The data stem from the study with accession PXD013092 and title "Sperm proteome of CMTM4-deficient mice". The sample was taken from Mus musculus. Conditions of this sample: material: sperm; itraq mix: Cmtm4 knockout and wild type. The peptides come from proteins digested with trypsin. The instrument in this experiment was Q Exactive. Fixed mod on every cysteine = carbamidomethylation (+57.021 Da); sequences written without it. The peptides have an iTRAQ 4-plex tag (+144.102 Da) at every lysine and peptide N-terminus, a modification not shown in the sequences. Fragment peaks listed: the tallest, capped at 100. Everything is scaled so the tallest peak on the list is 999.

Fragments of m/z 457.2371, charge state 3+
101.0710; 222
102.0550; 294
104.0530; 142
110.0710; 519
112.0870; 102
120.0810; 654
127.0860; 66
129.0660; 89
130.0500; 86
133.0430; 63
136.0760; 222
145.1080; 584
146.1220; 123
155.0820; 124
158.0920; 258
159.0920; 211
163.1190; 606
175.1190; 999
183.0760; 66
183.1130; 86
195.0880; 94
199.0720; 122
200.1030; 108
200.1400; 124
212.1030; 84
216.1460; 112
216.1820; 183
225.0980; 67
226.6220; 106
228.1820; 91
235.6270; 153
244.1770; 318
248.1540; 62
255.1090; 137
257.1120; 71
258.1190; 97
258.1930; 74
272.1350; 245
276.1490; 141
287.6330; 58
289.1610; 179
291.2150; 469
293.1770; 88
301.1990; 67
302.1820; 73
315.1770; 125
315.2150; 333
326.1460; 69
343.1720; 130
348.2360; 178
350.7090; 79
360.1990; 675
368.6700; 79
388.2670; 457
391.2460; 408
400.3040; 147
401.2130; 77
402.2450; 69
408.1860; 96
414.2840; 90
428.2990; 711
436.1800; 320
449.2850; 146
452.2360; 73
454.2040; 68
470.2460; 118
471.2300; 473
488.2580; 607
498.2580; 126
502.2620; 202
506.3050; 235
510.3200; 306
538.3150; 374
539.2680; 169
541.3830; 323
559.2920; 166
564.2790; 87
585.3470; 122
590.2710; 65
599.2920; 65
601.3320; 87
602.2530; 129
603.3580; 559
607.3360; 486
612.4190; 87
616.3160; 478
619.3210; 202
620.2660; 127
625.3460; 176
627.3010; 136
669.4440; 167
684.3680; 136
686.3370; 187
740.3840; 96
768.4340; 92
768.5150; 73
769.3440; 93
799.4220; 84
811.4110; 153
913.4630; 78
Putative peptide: VFFSEGAQANR [near certain]
Elemental formula: C58[13C]3H92N17[15N]O18
Monoisotopic mass: 1368.6908 Da
Error: -1.0 ppm
Protein match: Methylcrotonoyl-CoA carboxylase subunit alpha, mitochondrial (Mccc1, Q99MR8)
Taxon: Mus musculus
Annotated peaks: 101.0710: immonium Q, 102.0550: immonium E, 112.0870: immonium R-NH3, 120.0810: immonium F, 145.1080: whole tag, 158.0920: y1-NH3, 175.1190: y1, 216.1820: a1, 244.1770: b1, 272.1350: y2-NH3, 289.1610: y2, 343.1720: y3-NH3, 360.1990: y3, 391.2460: b2, 408.1860: y8-NH3^2, 470.2460: y4-H2O, 471.2300: y4-NH3, 488.2580: y4, 510.3200: a3, 538.3150: b3, 559.2920: y5, 599.2920: y6-NH3, 607.3360: b4-H2O, 616.3160: y6, 625.3460: b4, 811.4110: b6